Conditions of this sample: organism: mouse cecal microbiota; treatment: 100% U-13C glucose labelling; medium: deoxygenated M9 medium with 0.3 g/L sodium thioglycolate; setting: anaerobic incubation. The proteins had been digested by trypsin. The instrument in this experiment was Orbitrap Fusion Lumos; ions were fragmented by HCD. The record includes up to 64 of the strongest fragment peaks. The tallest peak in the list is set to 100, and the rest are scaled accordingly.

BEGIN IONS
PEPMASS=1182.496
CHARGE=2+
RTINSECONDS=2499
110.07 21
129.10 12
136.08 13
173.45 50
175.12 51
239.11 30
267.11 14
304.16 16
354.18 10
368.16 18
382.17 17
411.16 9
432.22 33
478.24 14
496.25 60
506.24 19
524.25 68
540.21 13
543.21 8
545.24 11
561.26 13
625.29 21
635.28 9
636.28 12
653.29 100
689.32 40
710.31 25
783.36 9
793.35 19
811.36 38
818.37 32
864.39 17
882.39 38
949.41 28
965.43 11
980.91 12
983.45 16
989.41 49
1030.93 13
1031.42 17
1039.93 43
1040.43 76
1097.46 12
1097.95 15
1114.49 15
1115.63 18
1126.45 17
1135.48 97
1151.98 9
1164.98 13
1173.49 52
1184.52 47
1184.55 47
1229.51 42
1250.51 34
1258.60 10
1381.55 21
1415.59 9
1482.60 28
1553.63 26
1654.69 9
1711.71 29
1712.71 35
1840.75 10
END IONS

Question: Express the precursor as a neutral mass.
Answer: 2362.977 Da, from (m/z − 1.00728) × 2.

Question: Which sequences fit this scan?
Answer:
1. IGDTHEGTATMDWMEQEQER | 99%

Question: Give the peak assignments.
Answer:
653.29: b_6
1135.48: y_8
1040.43: y_17^2 13C
524.25: b_5
496.25: a_5
1173.49: prec-H2O^2
175.12: y_1
989.41: y_16^2
1039.93: y_17^2
1229.51: b_12
689.32: y_5
811.36: b_8
882.39: b_9
1712.71: y_14 13C
1250.51: y_9
432.22: y_3
818.37: y_6
239.11: int TH
1711.71: y_14
949.41: y_7
1482.60: y_11
1553.63: y_12
710.31: b_7
625.29: a_6
1381.55: y_10
110.07: Imm-H
506.24: b_5-H2O
793.35: b_8-H2O
368.16: int THE
1031.42: y_17-NH3^2
864.39: b_9-H2O
304.16: y_2
983.45: b_10
1114.49: b_11
267.11: int HE
561.26: y_4
965.43: b_10-H2O
1840.75: y_15
635.28: b_6-H2O
783.36: a_8
1654.69: y_13
411.16: int GDTH
1415.59: b_13

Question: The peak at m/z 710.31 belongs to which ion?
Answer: m/z 710.31, ion b_7, the first 7 residues (IGDTHEG), charge 1+.

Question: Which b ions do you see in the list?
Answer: b5, b6, b7, b8, b9, b10, b11, b12 and b13.